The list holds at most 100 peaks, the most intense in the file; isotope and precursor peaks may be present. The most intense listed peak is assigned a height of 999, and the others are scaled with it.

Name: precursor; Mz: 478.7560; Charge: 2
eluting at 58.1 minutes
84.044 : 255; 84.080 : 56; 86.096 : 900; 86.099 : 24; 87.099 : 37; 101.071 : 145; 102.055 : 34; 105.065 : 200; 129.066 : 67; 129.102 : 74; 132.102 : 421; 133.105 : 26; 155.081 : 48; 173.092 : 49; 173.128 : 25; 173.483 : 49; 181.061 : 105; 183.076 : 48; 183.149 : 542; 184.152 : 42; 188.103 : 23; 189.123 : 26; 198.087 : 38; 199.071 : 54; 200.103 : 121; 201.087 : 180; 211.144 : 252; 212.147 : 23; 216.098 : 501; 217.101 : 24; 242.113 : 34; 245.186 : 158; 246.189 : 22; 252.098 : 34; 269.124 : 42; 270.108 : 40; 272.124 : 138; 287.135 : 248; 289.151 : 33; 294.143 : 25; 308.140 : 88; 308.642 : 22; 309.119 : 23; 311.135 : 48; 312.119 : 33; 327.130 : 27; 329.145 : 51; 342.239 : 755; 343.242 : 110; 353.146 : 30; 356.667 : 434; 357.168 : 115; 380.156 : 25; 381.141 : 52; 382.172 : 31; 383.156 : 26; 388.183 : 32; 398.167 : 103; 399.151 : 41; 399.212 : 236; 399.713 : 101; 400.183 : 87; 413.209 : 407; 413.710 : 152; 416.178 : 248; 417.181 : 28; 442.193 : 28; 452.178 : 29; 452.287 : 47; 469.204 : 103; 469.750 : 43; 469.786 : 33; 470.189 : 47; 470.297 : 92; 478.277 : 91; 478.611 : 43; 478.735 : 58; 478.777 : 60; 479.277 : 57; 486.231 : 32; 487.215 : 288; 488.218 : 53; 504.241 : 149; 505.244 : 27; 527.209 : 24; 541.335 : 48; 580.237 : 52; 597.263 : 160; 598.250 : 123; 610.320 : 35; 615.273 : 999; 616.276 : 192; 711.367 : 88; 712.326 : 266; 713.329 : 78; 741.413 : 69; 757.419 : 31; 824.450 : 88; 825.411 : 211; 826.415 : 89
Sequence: SQAEAQPLL (prob. 0.98)
PTMs: none
Elemental formula: C41H69N11O15
Calculated monoisotopic mass: 955.4975 Da
Precursor mass error: -0.0 ppm
Explained intensity: 71%
Bond coverage: 7 of 8
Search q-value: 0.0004
Species: Homo sapiens
Stretches of unproven order: S1-Q2
Annotated peaks:
84.04,immonium E-H2O
86.10,immonium L/I
87.10,immonium L/I M+1
101.07,immonium Q
102.06,immonium E
132.10,y1
133.11,y1 M+1
173.09,internal-AE-CO
183.08,internal-AE-H2O
183.15,internal-PL-CO
184.15,internal-PL-CO M+1
188.10,a2
198.09,b2-H2O
199.07,b2-NH3
200.10,internal-QA
201.09,internal-AE
211.14,internal-PL
212.15,internal-PL M+1
216.10,b2
217.10,b2 M+1
245.19,y2
246.19,y2 M+1
269.12,b3-H2O
270.11,b3-NH3
272.12,internal-AEA
287.14,b3
311.14,internal-QAE-H2O
329.15,internal-QAE
342.24,y3
343.24,y3 M+1
388.18,a4
398.17,b4-H2O
399.15,b4-NH3
400.18,internal-QAEA
416.18,b4
417.18,b4 M+1
452.29,y4-H2O
469.20,b5-H2O
469.75,parent-H2O++
470.19,b5-NH3
470.30,y4
487.22,b5
488.22,b5 M+1
541.34,y5
597.26,b6-H2O
598.25,b6-NH3
615.27,b6
616.28,b6 M+1
712.33,b7
713.33,b7 M+1
741.41,y7
825.41,b8
826.42,b8 M+1

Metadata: Species of origin: Homo sapiens. Sample conditions: run type: fraction series; strain: SK-N-MC expressing HLA-A*02:01; material: cells; health: Ewing sarcoma; treatment: interferon gamma; dose: 100 IU/mL; time: 24 h; extract: HLA class I peptides (bb7.2 immunoprecipitation); fraction: 6. There was no protease digestion in this experiment. MS instrument: Orbitrap Fusion | fragmentation: HCD.